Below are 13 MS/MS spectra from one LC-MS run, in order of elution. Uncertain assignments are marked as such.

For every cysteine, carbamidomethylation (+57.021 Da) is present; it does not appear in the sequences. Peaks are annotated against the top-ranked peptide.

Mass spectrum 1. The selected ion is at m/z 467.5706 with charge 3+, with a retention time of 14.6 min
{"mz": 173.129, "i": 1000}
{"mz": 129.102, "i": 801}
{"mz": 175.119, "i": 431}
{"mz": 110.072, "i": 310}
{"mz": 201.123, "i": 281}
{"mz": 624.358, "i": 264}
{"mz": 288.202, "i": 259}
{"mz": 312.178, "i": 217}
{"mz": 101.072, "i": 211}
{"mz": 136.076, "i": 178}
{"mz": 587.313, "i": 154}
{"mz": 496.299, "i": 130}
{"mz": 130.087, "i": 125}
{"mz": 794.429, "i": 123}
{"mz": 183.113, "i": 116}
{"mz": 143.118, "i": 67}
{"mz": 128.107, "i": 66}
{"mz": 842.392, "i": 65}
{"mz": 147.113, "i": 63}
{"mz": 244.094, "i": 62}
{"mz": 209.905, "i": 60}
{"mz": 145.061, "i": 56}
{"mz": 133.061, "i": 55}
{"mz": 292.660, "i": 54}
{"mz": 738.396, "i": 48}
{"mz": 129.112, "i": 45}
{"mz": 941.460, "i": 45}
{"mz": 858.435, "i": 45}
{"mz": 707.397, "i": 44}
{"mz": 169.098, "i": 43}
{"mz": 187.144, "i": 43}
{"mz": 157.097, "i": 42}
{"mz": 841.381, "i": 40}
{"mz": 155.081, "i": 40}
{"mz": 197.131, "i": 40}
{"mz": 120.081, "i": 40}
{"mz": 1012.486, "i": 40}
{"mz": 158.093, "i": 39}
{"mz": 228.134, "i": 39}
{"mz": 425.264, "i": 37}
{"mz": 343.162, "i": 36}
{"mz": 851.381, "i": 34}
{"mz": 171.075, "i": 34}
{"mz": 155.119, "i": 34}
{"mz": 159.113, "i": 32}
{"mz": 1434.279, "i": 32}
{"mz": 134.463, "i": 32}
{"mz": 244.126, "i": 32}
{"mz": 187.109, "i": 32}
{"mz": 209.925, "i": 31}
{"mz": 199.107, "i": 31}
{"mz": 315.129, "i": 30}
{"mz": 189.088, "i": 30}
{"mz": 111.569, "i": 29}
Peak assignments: 175.119 -> y1 +R; 312.178 -> y2 +H; 425.264 -> y3 +I; 496.299 -> y4 +A; 624.358 -> y6 +GA; 858.435 -> y8 +SM(ox); 201.123 -> b2 +TV; 158.093 -> y1-NH3; 707.397 -> y7-CH4SO; 794.429 -> y8-CH4SO; 183.113 -> b2-H2O; 173.129 -> a2; 244.094 -> int DQ; 343.162 -> int VDQ; 101.072 -> imm Q; 110.072 -> imm H; 129.112 -> imm R
Putative peptide: TVVDQSM(ox)GAAIHR
Confidence: high
Precursor mass error: +1.5 ppm; From protein: polyribonucleotide nucleotidyltransferase (PHATRDRAFT_44863, B7FVX4); Position in protein: 407-419; Precursor neutral mass: 1399.690 Da

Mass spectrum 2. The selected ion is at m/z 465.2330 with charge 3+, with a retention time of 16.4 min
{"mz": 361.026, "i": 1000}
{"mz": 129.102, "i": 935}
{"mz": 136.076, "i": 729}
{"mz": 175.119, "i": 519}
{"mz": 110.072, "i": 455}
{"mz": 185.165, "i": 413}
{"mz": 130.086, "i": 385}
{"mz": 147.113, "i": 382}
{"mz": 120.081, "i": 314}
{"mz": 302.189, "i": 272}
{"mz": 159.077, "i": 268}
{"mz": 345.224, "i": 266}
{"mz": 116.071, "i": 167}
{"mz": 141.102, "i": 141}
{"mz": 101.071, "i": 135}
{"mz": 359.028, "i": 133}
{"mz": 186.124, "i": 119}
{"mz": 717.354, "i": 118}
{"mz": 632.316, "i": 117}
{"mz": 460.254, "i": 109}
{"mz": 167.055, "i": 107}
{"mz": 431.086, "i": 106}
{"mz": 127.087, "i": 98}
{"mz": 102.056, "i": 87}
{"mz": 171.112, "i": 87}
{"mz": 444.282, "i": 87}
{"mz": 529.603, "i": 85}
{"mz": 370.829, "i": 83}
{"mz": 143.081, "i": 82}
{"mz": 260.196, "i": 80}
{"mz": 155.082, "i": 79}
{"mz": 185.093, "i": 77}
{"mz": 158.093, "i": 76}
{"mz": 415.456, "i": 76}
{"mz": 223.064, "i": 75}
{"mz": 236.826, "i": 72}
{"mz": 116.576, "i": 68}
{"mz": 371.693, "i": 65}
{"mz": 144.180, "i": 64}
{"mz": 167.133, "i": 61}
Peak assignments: none made
Putative peptide: no peptide assigned
Precursor neutral mass: 1392.677 Da

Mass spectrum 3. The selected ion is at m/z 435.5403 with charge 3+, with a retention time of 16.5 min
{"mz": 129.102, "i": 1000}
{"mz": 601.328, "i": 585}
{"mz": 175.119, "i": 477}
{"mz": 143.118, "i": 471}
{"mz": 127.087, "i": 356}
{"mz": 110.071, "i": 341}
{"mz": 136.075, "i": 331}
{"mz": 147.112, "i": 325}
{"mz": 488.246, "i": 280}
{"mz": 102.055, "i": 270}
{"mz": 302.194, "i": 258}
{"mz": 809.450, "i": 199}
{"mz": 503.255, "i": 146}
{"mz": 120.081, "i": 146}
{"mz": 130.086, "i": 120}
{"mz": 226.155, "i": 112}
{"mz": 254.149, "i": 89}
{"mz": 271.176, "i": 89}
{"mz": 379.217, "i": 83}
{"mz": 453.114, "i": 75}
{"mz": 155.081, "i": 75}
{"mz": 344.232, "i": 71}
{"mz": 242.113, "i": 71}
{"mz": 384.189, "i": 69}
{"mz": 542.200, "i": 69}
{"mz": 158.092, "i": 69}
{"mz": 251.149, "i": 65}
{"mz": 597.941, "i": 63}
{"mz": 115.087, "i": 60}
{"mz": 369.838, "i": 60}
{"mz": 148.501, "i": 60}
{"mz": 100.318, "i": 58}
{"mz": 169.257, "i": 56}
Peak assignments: none made
Putative peptide: no peptide assigned
Precursor neutral mass: 1303.599 Da

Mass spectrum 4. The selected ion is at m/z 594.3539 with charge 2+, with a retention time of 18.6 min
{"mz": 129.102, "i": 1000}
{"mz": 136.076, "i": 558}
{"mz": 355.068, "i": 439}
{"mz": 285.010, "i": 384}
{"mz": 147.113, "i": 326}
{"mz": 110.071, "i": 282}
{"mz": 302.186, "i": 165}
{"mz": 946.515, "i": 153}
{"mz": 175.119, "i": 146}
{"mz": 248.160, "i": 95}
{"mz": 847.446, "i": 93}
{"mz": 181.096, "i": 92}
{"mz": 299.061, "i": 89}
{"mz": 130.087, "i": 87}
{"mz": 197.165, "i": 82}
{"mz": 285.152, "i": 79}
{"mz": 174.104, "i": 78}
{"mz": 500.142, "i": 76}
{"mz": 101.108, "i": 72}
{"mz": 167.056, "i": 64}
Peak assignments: 147.113 -> y1 +K; 248.160 -> y2 +T; 847.446 -> y8; 946.515 -> y9 +V; 129.102 -> y1-H2O; 130.087 -> y1-NH3; 101.108 -> a1
Putative peptide: KIVANVESVTK
Confidence: high
Precursor mass error: +0.9 ppm; From protein: enoyl-CoA hydratase (PTTT1_LOCUS37933, A0A8J9SSE8); Position in protein: 381-391; Precursor neutral mass: 1186.693 Da

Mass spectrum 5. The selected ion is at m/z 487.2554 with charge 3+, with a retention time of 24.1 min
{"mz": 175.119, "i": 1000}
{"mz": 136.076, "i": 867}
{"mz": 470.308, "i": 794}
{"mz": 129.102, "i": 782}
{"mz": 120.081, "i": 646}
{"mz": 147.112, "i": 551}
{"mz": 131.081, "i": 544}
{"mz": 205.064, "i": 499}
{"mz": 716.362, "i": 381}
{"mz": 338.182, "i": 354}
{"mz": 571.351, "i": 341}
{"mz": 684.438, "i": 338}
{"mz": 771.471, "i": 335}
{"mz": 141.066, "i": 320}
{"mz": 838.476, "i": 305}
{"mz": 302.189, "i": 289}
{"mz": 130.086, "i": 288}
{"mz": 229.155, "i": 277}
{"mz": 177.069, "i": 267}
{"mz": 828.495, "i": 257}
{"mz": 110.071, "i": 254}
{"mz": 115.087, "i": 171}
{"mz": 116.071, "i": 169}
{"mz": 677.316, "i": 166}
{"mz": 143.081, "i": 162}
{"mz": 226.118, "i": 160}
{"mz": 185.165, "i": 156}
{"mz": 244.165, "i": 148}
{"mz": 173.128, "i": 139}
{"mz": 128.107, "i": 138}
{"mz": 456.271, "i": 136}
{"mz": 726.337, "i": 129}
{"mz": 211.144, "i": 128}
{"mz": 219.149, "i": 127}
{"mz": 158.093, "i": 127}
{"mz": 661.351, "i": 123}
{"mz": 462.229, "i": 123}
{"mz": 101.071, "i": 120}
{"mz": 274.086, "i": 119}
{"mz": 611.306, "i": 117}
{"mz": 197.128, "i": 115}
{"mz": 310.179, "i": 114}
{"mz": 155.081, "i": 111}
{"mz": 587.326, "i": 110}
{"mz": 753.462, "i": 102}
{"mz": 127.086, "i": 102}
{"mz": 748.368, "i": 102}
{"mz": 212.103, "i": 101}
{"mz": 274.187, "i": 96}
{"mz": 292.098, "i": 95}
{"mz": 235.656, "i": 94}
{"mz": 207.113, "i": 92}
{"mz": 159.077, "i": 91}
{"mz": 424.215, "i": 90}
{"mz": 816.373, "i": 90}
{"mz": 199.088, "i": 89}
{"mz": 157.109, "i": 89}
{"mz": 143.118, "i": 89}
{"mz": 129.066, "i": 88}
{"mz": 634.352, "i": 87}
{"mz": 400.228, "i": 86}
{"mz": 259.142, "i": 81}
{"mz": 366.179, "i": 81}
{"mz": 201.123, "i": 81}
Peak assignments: 147.112 -> y1 +K; 131.081 -> y2++ +N; 462.229 -> y4 +SN; 677.316 -> y6 +SQ; 143.081 -> b2 +AA; 129.102 -> y1-H2O; 130.086 -> y1-NH3; 212.103 -> b3-H2O; 115.087 -> a2; 101.071 -> imm Q
Putative peptide: AASAVQALASQSNNK
Confidence: moderate
Precursor neutral mass: 1458.744 Da

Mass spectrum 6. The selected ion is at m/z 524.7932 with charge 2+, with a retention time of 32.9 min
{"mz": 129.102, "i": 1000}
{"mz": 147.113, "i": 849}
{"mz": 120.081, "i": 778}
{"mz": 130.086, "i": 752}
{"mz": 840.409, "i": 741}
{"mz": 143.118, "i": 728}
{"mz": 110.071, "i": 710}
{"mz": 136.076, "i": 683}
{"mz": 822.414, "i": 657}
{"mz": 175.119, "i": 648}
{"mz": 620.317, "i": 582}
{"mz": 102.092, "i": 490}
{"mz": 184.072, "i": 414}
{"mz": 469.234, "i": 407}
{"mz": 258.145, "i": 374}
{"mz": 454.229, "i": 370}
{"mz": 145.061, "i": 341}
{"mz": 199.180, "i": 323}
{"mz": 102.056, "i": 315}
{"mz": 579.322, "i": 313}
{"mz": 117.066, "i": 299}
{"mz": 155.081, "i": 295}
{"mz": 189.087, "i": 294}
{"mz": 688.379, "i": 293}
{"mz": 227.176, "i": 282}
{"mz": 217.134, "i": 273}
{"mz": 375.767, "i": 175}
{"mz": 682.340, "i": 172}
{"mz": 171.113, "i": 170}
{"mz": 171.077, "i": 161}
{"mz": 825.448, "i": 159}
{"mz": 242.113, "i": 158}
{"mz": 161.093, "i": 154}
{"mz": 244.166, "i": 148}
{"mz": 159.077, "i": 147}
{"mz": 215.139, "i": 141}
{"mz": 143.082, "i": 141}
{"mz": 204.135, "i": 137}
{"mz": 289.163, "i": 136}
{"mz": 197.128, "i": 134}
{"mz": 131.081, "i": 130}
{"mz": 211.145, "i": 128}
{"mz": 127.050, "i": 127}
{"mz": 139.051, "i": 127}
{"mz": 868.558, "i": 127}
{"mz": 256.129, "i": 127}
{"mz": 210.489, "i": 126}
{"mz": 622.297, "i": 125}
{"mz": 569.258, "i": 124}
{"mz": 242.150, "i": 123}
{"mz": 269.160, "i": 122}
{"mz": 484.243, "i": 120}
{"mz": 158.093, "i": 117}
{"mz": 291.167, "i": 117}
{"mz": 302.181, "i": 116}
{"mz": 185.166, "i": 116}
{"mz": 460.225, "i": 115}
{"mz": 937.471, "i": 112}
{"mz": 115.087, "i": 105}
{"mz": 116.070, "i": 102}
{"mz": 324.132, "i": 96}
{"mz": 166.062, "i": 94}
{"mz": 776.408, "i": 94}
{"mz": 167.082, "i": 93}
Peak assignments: 175.119 -> y1 +R; 579.322 -> y5; 822.414 -> y7 +NE; 227.176 -> b2 +LL; 158.093 -> y1-NH3; 199.180 -> a2; 102.056 -> imm E; 136.076 -> imm Y
Putative peptide: LLNEAAVYR
Confidence: very low
Precursor neutral mass: 1047.572 Da

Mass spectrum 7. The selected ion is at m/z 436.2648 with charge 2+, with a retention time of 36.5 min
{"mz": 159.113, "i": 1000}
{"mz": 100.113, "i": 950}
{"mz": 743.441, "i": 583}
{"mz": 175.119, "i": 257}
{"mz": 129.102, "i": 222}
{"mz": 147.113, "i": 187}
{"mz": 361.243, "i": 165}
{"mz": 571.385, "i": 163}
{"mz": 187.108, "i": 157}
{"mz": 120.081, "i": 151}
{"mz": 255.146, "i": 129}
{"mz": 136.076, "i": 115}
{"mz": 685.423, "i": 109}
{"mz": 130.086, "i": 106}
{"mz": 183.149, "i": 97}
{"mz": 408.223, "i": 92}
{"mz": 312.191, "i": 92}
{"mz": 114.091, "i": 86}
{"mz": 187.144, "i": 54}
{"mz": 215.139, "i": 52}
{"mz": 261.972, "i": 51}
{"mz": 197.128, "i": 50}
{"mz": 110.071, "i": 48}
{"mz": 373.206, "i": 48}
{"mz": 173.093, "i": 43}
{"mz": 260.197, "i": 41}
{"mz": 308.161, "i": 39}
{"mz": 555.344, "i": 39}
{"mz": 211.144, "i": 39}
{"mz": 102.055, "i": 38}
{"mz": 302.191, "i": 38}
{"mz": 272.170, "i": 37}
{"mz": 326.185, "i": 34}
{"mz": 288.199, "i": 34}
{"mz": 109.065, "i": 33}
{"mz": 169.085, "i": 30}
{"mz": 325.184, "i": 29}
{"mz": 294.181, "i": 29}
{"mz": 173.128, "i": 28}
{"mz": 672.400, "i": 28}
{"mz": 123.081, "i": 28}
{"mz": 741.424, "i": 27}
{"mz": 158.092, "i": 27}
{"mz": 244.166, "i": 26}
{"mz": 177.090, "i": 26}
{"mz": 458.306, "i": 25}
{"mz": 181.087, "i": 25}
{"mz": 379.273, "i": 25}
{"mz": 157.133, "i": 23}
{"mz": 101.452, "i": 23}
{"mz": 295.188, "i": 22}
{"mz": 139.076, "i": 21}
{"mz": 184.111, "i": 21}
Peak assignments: 147.113 -> y1 +K; 260.197 -> y2 +L; 361.243 -> y3 +T; 571.385 -> y5 +PL; 685.423 -> y6 +N; 187.108 -> b2 +SV; 129.102 -> y1-H2O; 130.086 -> y1-NH3; 159.113 -> a2; 294.181 -> int PLT-H2O; 312.191 -> int PLT
Putative peptide: SVNPLTLK
Confidence: moderate
Precursor neutral mass: 870.515 Da

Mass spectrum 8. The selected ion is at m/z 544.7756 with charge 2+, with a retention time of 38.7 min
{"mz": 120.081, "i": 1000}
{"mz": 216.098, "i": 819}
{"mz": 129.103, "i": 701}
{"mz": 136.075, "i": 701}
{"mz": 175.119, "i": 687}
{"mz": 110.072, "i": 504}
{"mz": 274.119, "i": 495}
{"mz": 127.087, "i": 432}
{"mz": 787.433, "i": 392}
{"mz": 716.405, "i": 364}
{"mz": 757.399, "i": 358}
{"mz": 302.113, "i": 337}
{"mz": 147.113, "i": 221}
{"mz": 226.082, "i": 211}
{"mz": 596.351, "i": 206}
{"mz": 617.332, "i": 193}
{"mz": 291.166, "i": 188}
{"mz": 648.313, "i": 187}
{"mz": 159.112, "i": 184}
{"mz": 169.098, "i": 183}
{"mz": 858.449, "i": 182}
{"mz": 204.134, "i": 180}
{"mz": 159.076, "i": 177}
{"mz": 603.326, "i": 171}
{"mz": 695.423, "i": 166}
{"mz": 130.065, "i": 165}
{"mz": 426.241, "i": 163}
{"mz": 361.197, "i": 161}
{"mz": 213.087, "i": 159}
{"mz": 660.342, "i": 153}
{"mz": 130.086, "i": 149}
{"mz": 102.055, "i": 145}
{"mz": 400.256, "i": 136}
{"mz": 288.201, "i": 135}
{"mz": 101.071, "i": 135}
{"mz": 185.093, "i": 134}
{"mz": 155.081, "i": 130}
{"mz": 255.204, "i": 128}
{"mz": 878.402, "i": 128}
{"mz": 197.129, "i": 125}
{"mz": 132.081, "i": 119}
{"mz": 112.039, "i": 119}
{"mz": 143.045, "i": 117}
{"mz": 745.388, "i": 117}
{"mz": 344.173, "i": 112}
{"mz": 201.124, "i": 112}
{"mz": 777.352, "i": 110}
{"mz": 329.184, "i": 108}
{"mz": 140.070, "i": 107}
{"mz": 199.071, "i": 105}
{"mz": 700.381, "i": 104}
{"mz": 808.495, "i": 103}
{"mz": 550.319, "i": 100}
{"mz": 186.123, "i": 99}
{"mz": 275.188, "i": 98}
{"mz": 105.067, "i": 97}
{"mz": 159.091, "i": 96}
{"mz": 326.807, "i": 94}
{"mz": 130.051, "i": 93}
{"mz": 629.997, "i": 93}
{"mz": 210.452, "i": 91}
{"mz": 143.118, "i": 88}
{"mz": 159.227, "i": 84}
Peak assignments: 175.119 -> y1 +R; 361.197 -> y2 +W; 603.326 -> y4 +EI; 700.381 -> y5 +P; 757.399 -> y6 +G; 858.449 -> y7 +T; 344.173 -> y2-NH3; 213.087 -> b2-H2O; 102.055 -> a1; 159.091 -> imm W
Putative peptide: ETTGPEIWR
Confidence: high
Precursor mass error: +6.3 ppm; From protein: Cysteine synthase (PTTT1_LOCUS454, A0A8J9SCQ1); Position in protein: 166-174; Precursor neutral mass: 1087.537 Da

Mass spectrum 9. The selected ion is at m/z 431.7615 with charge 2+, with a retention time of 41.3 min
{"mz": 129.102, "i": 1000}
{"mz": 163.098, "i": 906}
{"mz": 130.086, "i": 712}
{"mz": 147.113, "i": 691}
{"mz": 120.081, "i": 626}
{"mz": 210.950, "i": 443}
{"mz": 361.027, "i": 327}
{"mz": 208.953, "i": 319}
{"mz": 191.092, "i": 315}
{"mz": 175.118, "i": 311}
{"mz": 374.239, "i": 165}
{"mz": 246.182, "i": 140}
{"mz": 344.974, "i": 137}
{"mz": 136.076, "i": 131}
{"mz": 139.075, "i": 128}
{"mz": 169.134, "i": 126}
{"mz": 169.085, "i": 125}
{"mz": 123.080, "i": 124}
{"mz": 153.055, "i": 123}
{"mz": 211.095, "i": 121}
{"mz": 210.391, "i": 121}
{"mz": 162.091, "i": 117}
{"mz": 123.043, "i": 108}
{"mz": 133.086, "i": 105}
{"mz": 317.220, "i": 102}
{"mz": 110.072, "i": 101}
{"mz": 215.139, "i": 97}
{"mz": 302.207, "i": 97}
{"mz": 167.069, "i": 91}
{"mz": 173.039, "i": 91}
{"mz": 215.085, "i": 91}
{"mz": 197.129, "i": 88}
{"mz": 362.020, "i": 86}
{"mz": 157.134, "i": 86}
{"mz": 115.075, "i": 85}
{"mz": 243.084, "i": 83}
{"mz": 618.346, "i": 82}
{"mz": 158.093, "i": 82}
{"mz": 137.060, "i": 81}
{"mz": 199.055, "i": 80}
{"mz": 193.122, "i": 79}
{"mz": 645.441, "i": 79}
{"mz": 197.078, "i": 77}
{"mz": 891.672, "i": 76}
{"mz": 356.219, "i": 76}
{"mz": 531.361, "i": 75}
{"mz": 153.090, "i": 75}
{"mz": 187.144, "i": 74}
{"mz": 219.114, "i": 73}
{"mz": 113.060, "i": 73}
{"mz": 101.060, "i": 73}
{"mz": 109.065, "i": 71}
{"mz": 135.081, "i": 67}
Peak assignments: none made
Putative peptide: unknown
Precursor neutral mass: 861.508 Da

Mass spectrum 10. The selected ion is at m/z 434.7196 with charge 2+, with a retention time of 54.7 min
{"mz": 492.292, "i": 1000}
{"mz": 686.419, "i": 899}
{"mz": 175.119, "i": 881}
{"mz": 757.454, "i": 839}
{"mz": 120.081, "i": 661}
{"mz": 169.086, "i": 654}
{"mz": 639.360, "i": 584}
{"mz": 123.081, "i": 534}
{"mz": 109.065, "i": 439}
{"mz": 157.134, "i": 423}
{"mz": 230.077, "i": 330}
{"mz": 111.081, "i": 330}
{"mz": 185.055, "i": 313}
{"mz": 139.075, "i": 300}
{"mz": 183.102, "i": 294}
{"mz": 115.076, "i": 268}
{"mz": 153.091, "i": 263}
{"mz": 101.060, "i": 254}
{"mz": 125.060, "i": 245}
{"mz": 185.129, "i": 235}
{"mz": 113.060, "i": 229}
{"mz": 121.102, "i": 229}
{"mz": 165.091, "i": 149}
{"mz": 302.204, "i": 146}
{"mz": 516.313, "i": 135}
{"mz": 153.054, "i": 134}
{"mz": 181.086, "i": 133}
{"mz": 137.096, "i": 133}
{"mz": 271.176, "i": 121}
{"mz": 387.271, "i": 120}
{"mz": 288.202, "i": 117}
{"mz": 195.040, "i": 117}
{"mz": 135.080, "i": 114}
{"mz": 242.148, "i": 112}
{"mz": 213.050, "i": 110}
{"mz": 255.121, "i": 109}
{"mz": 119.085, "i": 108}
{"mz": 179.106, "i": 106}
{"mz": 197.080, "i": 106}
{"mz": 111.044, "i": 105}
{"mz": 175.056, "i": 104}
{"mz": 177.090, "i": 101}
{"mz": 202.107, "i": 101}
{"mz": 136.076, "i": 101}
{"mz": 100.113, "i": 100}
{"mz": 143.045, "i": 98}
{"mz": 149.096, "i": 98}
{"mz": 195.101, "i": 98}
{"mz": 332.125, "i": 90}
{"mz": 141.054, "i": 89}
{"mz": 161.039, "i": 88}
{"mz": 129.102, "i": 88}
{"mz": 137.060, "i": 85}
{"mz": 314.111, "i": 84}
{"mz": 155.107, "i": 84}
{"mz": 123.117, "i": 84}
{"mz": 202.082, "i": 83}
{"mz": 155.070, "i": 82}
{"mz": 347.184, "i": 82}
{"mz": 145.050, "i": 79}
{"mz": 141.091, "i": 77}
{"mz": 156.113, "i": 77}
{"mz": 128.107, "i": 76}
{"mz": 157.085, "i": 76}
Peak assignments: 175.119 -> y1 +R; 288.202 -> y2 +I; 492.292 -> y4 +GF; 639.360 -> y5 +F; 230.077 -> b2 +DN; 271.176 -> y2-NH3; 213.050 -> b2-NH3; 202.082 -> a2; 120.081 -> imm F
Putative peptide: DNFGFIR
Confidence: low
Precursor neutral mass: 867.425 Da

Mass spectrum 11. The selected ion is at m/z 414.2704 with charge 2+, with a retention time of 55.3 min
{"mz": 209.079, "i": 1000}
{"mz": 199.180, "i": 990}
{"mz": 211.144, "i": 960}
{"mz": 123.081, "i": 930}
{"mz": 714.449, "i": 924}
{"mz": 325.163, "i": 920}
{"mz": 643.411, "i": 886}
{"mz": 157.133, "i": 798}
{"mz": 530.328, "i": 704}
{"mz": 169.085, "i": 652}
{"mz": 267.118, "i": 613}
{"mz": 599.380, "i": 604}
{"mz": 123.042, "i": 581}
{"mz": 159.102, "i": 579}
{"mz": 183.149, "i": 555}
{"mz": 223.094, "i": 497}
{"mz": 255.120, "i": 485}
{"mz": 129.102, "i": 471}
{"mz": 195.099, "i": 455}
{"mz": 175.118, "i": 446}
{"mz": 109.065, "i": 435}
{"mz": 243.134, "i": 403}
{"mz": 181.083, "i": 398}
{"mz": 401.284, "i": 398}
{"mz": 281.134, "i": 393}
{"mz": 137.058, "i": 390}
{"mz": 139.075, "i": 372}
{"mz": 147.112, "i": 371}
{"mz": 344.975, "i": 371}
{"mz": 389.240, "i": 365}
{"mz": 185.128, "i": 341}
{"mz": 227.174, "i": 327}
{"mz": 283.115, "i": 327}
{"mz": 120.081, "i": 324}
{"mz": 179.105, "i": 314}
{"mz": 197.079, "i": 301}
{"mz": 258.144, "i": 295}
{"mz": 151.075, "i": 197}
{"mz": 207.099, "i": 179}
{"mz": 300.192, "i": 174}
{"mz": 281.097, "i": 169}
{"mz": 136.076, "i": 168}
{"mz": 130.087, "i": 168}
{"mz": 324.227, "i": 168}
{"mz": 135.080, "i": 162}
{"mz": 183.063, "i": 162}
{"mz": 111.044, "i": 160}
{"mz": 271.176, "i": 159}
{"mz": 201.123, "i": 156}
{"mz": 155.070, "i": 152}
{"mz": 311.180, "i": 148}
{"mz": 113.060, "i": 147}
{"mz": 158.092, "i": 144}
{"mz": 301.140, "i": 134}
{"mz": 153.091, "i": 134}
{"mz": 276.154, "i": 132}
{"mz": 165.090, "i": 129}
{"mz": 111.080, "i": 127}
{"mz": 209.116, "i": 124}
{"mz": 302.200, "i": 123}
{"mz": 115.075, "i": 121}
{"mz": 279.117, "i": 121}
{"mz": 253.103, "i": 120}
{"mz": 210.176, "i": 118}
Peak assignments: 175.118 -> y1 +R; 401.284 -> y3 +II; 530.328 -> y4 +E; 643.411 -> y5 +I; 714.449 -> y6 +A; 185.128 -> b2 +IA; 158.092 -> y1-NH3; 271.176 -> y2-NH3; 157.133 -> a2
Putative peptide: IAIEIIR
Confidence: high
Precursor mass error: -1.7 ppm; From protein: ATP-dependent zinc metalloprotease FtsH (ftsH, A0A6B9XNC3); Position in protein: 580-586; Precursor neutral mass: 826.526 Da

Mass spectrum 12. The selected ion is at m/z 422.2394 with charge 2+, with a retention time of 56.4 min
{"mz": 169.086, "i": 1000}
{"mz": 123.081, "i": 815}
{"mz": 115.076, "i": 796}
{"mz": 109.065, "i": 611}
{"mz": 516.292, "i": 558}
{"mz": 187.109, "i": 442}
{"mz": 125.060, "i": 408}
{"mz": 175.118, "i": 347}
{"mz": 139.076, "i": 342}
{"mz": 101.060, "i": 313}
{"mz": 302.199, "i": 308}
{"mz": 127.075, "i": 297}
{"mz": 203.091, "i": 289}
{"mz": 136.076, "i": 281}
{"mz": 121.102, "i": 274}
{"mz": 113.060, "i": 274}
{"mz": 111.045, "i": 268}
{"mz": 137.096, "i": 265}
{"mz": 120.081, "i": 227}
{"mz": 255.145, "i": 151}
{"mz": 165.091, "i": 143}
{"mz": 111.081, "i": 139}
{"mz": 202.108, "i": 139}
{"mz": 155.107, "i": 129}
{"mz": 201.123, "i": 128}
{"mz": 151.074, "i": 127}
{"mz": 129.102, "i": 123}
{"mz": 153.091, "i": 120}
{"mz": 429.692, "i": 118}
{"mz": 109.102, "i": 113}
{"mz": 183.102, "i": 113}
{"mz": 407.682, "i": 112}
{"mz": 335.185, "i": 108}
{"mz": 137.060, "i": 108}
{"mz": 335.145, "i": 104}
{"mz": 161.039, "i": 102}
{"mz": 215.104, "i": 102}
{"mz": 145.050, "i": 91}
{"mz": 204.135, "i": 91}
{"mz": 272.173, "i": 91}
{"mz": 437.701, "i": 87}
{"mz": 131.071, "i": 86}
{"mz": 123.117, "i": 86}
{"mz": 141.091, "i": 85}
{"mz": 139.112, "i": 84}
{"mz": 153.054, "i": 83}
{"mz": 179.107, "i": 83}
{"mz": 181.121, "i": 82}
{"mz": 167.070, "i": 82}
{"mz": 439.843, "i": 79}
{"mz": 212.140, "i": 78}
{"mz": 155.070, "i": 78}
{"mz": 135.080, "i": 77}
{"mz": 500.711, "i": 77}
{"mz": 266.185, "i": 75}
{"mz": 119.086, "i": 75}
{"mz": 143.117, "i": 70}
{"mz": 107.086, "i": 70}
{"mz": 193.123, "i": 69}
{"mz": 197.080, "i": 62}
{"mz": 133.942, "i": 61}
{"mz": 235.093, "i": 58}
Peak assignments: 175.118 -> y1 +R; 272.173 -> y2 +P; 516.292 -> y4 +PF; 215.104 -> b2 +DV; 255.145 -> y2-NH3; 187.109 -> a2; 120.081 -> imm F
Putative peptide: DVIPFPR
Confidence: low
Precursor neutral mass: 842.464 Da

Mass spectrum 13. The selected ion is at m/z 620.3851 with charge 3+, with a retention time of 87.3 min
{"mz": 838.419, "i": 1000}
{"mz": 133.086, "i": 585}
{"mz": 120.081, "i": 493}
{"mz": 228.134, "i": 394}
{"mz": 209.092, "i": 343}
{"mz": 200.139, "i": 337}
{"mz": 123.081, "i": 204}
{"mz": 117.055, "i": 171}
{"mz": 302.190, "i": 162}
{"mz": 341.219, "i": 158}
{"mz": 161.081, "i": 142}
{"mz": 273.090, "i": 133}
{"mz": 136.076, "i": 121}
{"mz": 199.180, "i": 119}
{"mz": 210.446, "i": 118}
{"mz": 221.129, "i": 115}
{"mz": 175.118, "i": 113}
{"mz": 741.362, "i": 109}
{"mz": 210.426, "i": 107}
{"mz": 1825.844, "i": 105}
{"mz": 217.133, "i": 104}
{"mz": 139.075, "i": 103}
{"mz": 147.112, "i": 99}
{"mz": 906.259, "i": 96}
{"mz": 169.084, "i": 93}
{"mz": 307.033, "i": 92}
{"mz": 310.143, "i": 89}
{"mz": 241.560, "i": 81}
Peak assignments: none made
Putative peptide: no reliable match
Precursor neutral mass: 1858.133 Da

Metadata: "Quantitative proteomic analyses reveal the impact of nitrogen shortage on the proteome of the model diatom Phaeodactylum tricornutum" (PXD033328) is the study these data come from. The origin of the sample is Phaeodactylum tricornutum. The sample: strain: Pt1 CCMP2561; material: cells; time: 7 days. The proteins underwent trypsin digestion. Instrument: Q Exactive HF, HCD.